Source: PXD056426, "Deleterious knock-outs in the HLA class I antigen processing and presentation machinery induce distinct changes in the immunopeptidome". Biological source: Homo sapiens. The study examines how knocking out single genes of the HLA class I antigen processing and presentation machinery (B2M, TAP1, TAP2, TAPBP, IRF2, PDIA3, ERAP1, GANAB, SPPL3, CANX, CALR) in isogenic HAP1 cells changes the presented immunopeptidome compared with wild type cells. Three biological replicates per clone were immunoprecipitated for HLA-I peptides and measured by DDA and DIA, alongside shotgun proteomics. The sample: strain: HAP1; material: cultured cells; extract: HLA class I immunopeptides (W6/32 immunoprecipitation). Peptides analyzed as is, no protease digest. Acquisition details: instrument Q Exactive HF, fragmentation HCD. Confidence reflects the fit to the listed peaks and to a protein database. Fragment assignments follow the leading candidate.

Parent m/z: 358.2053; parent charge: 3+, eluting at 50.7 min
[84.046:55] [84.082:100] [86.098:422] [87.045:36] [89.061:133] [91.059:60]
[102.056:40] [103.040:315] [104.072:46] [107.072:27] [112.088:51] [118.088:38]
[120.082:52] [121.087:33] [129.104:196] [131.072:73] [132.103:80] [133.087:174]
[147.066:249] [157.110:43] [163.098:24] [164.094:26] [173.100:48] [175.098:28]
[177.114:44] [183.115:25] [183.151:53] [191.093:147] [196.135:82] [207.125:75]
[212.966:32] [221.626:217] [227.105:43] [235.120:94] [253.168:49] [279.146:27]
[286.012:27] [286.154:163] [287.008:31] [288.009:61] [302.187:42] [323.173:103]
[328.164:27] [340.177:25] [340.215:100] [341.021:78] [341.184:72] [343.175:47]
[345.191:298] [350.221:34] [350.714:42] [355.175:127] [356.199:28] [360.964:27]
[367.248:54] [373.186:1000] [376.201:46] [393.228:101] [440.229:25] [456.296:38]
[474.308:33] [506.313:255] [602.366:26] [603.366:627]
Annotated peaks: 84.046 = imm. E-H2O, 86.098 = imm. L/I, 102.056 = imm. E, 112.088 = imm. R-NH3, 120.082 = imm. F, 286.154 = b2, 302.187 = y5^2+, 345.191 = a3, 350.714 = y6^2+, 355.175 = b3-H2O, 367.248 = int PIR, 373.186 = b3, 376.201 = y3-NH3, 393.228 = y3, 506.313 = y4, 603.366 = y5
Sequence: RESPPIRAF (99%)
Molecular formula: C48H77N15O13
Calculated monoisotopic mass: 1071.5825 Da
Mass error: +10.7 ppm
Explained intensity: 50%
From protein: Nuclear receptor corepressor 1 (NCOR1, O75376)
Protein's organism: Homo sapiens
Order not fixed by the main ion series: R1-E2, R7-F9